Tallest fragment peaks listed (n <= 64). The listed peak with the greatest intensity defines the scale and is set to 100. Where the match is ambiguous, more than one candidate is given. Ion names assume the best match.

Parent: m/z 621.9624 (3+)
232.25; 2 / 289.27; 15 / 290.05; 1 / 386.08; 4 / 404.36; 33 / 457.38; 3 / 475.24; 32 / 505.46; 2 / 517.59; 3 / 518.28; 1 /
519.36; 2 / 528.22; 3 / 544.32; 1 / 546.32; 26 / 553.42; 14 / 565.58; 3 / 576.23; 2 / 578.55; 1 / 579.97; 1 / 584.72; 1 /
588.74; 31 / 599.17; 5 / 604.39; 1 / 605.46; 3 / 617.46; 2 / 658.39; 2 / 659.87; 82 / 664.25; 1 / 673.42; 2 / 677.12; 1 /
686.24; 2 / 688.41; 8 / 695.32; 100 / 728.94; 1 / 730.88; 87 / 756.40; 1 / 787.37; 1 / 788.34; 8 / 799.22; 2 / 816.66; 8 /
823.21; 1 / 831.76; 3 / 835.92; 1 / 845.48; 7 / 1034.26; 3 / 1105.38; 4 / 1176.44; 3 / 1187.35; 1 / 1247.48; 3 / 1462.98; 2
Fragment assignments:
ion	m/z
y_2	232.25
y_3	289.27
y_4	404.36
y_5	475.24
y_6	546.32
y_8	688.41
b_13	1034.26
b_13++	517.59
b_14	1105.38
b_14++	553.42
b_15	1176.44
b_15++	588.74
b_16	1247.48
b_17++	659.87
b_18++	695.32
b_19++	730.88
b_20++	788.34
b_21++	816.66
b_22++	845.48
y_4-H2O	386.08
y_5-H2O	457.38
y_6-H2O	528.22
y_7-H2O	599.17
a_8	605.46
Sequence: GGYGGLGAGSDAAAAAAAADGGR
Conf.: highly likely
Also possible: GYGGLGRGGDSGAAAAAADGGR (less likely)
More than one peptide fits the precursor and some of the fragments.
PTMs: none | Elemental formula: C75H118N26O30 | Precursor mass error: +7.9 ppm | Order not fixed by the main ion series: G1-A13

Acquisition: Material from Trichonephila clavipes was analysed. Experimental condition: material: dragline silk. Protease: trypsin. The mass spectrometer was LTQ Orbitrap. Fragment masses are of low resolution, good to about 0.5 m/z.